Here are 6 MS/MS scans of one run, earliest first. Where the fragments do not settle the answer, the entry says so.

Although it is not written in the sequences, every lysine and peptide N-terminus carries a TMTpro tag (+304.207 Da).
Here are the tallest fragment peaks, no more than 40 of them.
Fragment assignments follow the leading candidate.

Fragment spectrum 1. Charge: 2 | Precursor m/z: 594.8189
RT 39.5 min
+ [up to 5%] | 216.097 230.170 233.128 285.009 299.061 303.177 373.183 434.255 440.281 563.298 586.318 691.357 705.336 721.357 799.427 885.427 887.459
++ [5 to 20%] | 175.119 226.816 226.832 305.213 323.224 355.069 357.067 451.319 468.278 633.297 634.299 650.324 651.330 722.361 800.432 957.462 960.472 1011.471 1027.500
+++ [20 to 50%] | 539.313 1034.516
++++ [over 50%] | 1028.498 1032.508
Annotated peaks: 539.313 [b2] | 468.278 [b1] | 175.119 [y1] | 633.297 [y5-NH3] | 305.213 [whole tag] | 650.324 [y5] | 373.183 [y3-NH3] | 303.177 [y2] | 440.281 [a1] | 799.427 [b4] | 721.357 [y6]
ID: YAPYSQR
Match confidence: high
Species: Bdellovibrio bacteriovorus

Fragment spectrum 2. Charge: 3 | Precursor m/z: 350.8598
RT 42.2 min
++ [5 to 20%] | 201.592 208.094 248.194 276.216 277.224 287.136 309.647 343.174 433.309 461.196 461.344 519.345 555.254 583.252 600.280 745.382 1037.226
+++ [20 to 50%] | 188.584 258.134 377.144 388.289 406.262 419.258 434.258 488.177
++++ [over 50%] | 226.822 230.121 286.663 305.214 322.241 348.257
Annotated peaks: none made
ID: unassigned

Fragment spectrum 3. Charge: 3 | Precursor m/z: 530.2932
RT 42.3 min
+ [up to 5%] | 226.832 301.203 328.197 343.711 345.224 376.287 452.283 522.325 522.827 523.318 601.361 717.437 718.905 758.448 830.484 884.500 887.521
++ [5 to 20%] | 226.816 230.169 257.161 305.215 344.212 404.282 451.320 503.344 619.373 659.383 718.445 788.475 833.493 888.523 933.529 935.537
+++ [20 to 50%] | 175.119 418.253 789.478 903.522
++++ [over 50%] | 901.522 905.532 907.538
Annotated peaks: none made
ID: none found

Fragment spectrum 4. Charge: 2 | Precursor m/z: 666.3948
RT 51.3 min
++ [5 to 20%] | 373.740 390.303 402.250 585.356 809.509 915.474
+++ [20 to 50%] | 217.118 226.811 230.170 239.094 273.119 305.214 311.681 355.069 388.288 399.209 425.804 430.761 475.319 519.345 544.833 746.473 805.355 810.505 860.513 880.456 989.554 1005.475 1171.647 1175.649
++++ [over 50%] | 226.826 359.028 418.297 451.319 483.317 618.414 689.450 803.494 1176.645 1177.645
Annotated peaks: none made
ID: no reliable match

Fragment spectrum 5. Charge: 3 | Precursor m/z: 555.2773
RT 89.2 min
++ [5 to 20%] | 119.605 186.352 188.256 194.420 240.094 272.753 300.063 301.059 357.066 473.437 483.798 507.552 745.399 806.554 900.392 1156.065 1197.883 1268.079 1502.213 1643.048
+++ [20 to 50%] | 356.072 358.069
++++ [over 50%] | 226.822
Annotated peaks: none made
ID: no confident match

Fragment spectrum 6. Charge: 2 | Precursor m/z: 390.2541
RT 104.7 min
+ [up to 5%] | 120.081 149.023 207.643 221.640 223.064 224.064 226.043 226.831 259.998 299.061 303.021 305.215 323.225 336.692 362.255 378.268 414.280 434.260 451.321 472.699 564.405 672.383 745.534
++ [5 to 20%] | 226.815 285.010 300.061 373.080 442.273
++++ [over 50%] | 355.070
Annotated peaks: none made
ID: unassigned

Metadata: Sampled organism(s): Bdellovibrio bacteriovorus HD100. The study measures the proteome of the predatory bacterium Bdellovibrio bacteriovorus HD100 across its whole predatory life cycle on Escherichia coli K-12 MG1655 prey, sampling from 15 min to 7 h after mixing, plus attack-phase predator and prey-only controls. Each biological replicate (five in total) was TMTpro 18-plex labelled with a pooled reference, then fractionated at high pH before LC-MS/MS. Experimental condition: strain: HD100 and K-12 MG1655; material: cell pellet; genotype: wild type; medium: Ca/HEPES buffer. Digest: trypsin. Acquired on Orbitrap Fusion Lumos.